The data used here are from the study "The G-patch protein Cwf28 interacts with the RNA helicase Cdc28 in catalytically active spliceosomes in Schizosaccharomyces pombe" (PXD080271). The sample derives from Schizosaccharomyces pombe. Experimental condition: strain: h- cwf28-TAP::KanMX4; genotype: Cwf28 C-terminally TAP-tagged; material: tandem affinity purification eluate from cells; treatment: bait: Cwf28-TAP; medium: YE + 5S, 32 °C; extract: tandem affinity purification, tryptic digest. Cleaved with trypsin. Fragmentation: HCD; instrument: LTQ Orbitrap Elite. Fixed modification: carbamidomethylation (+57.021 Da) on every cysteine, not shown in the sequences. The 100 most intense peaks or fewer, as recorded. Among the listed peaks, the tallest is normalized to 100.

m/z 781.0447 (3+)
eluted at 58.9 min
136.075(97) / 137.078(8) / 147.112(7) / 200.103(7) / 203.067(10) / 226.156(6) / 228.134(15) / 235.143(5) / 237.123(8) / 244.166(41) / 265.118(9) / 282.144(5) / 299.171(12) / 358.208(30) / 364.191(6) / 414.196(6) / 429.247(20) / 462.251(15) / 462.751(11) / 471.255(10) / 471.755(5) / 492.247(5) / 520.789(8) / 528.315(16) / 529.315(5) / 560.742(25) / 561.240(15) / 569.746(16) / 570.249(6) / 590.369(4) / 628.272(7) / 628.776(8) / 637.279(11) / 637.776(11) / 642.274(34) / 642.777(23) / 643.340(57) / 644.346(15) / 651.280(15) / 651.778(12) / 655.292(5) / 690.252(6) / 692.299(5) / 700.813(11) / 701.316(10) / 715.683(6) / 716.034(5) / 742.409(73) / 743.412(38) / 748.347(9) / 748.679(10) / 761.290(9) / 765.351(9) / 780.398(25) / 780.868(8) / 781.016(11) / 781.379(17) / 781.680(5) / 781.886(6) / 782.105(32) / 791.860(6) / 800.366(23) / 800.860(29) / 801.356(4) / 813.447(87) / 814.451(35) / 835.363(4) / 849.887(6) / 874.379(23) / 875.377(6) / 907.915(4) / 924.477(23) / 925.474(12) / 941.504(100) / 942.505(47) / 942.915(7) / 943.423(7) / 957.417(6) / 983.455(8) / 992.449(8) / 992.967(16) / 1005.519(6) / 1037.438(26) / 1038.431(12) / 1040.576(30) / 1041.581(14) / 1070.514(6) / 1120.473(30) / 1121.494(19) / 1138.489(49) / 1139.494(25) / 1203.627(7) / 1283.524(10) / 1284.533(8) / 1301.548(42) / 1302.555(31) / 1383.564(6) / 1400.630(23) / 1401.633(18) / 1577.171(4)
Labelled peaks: 147.11 (y1), 244.17 (y2), 358.21 (y3), 429.25 (y4), 528.32 (y5), 643.34 (y6), 742.41 (y7), 813.45 (y8), 941.50 (y9), 471.26 (y9 2+), 1040.58 (y10), 520.79 (y10 2+), 1203.63 (y11), 1005.52 (y18 2+), 203.07 (b2), 690.25 (b6), 761.29 (b7), 874.38 (b8), 1037.44 (b9), 1138.49 (b10), 569.75 (b10 2+), 1301.55 (b11), 651.28 (b11 2+), 1400.63 (b12), 700.81 (b12 2+), 800.37 (b14 2+), 849.89 (b15 2+), 992.45 (b18 2+), 226.16 (y2-H2O), 924.48 (y9-NH3), 462.25 (y9-H2O 2+), 1120.47 (b10-H2O), 560.74 (b10-H2O 2+), 1283.52 (b11-H2O), 642.27 (b11-H2O 2+), 692.30 (b12-NH3 2+), 791.86 (b14-NH3 2+), 983.46 (b18-H2O 2+), 200.10 (internal QA), 228.13 (internal VQ), 237.12 (internal YT-CO), 265.12 (internal YT), 299.17 (internal VQA), 414.20 (internal QAVD), 492.25 (internal TYVQ), 136.08 (imm(Y)), 137.08 (imm(Y) isotope), 462.75 (y9-H2O 2+ isotope), 471.76 (y9 2+ isotope), 529.32 (y5 isotope), 561.24 (b10-H2O 2+ isotope), 570.25 (b10 2+ isotope), 642.78 (b11-H2O 2+ isotope), 644.35 (y6 isotope), 651.78 (b11 2+ isotope), 701.32 (b12 2+ isotope), 743.41 (y7 isotope), 814.45 (y8 isotope), 875.38 (b8 isotope), 925.47 (y9-NH3 isotope), 942.51 (y9 isotope), 1041.58 (y10 isotope), 1139.49 (b10 isotope), 1284.53 (b11-H2O isotope), 1302.56 (b11 isotope), 1401.63 (b12 isotope)
Interpretation: SDEDDKALYTYVQAVDVANPK
Est. probability: 99%
Chemical formula: C102H157N25O38; Theoretical neutral mass: 2340.1121 Da; Precursor mass error: +0.1 ppm; Share of listed intensity explained: 81%; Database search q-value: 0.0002; From protein: Large ribosomal subunit protein eL31 (rpl31, Q9URX6); Location: 85-105